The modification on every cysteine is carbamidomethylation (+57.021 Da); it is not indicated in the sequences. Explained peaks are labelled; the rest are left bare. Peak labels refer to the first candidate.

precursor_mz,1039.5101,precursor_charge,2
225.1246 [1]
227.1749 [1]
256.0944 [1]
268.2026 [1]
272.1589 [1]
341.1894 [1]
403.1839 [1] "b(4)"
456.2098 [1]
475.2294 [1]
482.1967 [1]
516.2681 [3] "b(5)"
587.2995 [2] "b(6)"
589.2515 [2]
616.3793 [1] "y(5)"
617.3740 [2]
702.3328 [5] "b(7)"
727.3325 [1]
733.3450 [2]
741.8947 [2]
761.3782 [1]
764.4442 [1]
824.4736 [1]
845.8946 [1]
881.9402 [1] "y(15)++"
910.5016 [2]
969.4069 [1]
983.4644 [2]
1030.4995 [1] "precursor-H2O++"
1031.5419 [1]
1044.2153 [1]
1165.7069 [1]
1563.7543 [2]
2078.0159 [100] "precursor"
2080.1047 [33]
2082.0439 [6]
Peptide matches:
* LSDSLADSESYFFAEIKR (confidence 90%)
Theoretical neutral mass: 2077.0004 Da
Error: +2.5 ppm
Intensity explained: 61%
Bonds covered: 6 of 17
Stretches of unproven order: L1-D3, S8-F13, A14-R18

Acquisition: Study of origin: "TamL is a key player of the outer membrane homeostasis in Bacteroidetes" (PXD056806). Sample origin: Flavobacterium johnsoniae. Sample conditions: medium: CYE medium. Proteins were digested with trypsin. What were the spectra measured on? timsTOF Pro.